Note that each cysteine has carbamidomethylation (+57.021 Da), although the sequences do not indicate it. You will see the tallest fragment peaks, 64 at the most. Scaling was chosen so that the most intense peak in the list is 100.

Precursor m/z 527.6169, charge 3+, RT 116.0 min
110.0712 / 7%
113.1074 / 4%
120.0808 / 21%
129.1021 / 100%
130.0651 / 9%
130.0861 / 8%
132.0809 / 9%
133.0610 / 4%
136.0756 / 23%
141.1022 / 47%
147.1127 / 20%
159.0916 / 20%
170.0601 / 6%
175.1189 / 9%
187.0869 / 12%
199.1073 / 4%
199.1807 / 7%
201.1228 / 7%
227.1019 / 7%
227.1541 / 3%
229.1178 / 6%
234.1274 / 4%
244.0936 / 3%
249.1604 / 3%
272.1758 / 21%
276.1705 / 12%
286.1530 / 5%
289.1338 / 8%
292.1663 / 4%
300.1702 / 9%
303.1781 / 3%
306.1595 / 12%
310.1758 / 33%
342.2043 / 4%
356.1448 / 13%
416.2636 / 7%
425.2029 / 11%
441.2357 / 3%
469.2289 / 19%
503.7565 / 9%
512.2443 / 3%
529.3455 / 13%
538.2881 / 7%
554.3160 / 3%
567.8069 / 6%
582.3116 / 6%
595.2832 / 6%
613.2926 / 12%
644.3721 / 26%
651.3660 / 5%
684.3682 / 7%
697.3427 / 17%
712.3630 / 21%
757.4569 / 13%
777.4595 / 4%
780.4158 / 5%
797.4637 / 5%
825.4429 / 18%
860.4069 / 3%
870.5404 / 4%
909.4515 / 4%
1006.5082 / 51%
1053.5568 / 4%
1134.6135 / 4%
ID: LWFKPEELIDYK
Estimated confidence: secure
Alternatives: n/a
Formula: C78H113N15O20; Calculated mass: 1579.8286 Da; Precursor mass error: +0.2 ppm; Explained intensity: 55%; Cleavages seen: 10 of 11; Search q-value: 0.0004; Specificity: one end was not made by the enzyme; Residues the ladder does not order: L1-W2
Marked peaks: F immonium at 120.08; y1-18 at 129.10; y1-17 at 130.09; Y immonium at 136.08; y1 at 147.11; W immonium at 159.09; a2 at 272.18; y2-18 at 292.17; b2 at 300.17; y2 at 310.18; internal LID at 342.20; internal PEE at 356.14; y3 at 425.20; internal PEEL at 469.23; y8^2 at 503.76; y4 at 538.29; y9^2 at 567.81; internal PEELI at 582.31; y5 at 651.37; internal PEELID at 697.34; y6 at 780.42; y7 at 909.45; y8 at 1006.51; y9 at 1134.61

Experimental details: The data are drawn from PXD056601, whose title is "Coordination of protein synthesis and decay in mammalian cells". Origin (species): Mus musculus. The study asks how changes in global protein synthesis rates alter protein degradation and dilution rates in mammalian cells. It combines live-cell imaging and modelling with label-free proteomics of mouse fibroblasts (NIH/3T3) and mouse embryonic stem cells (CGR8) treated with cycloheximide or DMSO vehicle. Proteins were subjected to digestion with trypsin. MS2 spectra: HCD, acquired on Orbitrap Exploris 480.